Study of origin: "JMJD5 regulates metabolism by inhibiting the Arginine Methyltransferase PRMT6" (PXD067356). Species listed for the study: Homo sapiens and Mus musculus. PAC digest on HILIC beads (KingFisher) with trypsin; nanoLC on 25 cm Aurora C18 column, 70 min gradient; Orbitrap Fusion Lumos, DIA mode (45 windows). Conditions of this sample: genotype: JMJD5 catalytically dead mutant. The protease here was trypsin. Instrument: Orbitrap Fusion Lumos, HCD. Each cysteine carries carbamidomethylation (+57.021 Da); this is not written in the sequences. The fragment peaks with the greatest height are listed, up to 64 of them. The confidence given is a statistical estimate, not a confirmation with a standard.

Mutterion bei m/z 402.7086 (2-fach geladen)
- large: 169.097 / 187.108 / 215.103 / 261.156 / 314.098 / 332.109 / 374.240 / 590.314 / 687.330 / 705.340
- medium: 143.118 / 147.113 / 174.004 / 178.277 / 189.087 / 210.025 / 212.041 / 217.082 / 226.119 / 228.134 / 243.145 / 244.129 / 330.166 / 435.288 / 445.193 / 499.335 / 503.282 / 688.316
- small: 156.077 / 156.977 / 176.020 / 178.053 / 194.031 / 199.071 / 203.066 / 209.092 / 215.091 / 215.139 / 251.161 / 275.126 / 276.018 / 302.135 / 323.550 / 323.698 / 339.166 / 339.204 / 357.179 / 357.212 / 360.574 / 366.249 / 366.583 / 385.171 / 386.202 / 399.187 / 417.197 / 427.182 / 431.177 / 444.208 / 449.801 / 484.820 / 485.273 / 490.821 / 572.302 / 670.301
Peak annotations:
mz,ion
147.113,y1
261.156,y2
374.240,y3
503.282,y4
590.314,y5
705.340,y6
215.103,b2
302.135,b3
431.177,b4
243.145,y2-H2O
244.129,y2-NH3
357.212,y3-NH3
485.273,y4-H2O
572.302,y5-H2O
687.330,y6-H2O
688.316,y6-NH3
187.108,a2
189.087,internal-SE-CO
199.071,internal-SE-H2O
203.066,internal-DS
217.082,internal-SE
228.134,internal-IN
314.098,internal-DSE-H2O
330.166,internal-SEI
332.109,internal-DSE
339.166,internal-EIN-H2O
357.179,internal-EIN
444.208,internal-SEIN
445.193,internal-DSEI
First choice: VDSEINK (0.99)
Modified residues: none; Chemical formula: C33H57N9O14; Precursor mass error: +0.2 ppm; Explained intensity: 76%; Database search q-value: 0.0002; Source protein: Protein fantom (RPGRIP1L, Q68CZ1); Position in protein: 483-489; Protein's organism: Homo sapiens; Residues whose order the peaks leave open: none